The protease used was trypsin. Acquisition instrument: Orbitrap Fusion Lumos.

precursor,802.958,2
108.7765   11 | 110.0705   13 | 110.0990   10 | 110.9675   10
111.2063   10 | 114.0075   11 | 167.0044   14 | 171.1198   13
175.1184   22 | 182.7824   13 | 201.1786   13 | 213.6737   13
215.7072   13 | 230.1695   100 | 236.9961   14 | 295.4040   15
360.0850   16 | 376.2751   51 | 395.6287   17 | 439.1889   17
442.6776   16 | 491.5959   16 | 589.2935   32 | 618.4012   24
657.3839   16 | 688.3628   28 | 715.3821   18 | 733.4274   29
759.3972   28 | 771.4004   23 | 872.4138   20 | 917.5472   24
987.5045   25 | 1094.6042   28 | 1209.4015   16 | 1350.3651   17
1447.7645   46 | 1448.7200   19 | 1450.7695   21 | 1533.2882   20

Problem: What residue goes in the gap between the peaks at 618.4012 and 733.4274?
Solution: Taking the difference yields 115.0262, in agreement with aspartate (D), residue mass 115.0269.

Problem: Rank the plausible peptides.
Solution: (tmt)-AC(cam)QVALDEIK(tmt) [secure]

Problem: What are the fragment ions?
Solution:
mz,ion
230.1695,intact tag
376.2751,y1
589.2935,b3
618.4012,y3
688.3628,b4
733.4274,y4
759.3972,b5
917.5472,y6
987.5045,b7

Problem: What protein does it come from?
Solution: SEC7 domain-containing protein (ARFGEF2, A0ABI7ZTK6), residues 35 to 44.